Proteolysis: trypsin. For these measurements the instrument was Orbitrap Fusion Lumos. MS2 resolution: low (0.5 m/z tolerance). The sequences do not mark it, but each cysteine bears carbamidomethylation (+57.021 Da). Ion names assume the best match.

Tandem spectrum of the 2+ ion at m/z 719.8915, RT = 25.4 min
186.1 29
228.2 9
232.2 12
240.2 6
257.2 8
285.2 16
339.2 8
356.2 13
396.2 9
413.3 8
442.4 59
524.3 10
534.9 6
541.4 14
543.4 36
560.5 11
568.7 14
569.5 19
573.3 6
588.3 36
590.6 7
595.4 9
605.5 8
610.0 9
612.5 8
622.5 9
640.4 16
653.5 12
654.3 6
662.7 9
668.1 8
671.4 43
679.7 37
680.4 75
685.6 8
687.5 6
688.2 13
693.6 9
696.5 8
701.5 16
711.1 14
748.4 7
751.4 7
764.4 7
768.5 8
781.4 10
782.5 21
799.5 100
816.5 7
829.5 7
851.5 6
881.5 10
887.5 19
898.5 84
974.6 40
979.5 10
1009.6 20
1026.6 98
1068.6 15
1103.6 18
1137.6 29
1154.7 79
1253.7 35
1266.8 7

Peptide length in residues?
It contains 13 residues.

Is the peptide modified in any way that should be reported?
None to report.

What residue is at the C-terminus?
Arginine (R).

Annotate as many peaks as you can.
232.2: y2
442.4: y4
543.4: y5
671.4: y6
799.5: y7
898.5: y8
1026.6: y9
1154.7: y10
1253.7: y11
186.1: b2
285.2: b3
413.3: b4
541.4: b5
640.4: b6
768.5: b7
653.5: y6-18
781.4: y7-18
782.5: y7-17
881.5: y8-17
1009.6: y9-17
1137.6: y10-17
396.2: b4-17
524.3: b5-17
622.5: b6-18
751.4: b7-17
979.5: b9-18
257.2: a3
612.5: a6
711.1: precursor-18^2+

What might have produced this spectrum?
GQVQQVQQTPLGR
Chance of being right: 99%

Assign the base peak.
Peak at m/z 799.5, assigned y7: the last 7 residues (QQTPLGR), charge 1+.

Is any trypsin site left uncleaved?
Missed cleavages: none.

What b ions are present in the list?
b2, b3, b4, b5, b6 and b7.

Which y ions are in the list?
y2, y4, y5, y6, y7, y8, y9, y10 and y11.